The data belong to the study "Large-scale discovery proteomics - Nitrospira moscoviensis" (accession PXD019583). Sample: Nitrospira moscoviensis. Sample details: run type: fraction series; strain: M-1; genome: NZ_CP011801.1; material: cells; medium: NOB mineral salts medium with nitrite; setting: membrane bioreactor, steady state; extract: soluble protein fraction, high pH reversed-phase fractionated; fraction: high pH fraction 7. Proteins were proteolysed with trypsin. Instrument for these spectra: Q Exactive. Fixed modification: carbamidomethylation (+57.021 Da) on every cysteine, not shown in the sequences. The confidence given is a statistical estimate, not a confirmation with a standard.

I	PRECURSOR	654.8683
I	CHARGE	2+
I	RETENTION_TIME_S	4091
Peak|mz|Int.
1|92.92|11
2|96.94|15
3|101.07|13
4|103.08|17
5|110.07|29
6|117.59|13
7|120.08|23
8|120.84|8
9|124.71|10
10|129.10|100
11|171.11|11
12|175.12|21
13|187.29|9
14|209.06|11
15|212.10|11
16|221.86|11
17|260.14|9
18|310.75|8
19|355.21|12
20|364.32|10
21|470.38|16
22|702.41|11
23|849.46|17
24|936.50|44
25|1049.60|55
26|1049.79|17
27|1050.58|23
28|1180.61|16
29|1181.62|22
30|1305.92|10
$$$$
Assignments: y1 = 175.12, y6 = 702.41, y8 = 936.50, y9 = 1049.60, b2 = 260.14, b3-H2O = 355.21, immonium F = 120.08
Call: KMISFETLLAR (highly likely, 90%)
Elemental formula: C59H101N15O16S
Error: -3.9 ppm
Explained intensity: 30%
Backbone bonds with an ion: 4 of 10
Protein match: DNA gyrase subunit B (gyrB, A0A0K2G792)
Position in protein: 604-614
Taxon: Nitrospira moscoviensis
Precursor neutral mass: 1307.722 Da
Order taken from the database: K1-M2, S4-F5, E6-A10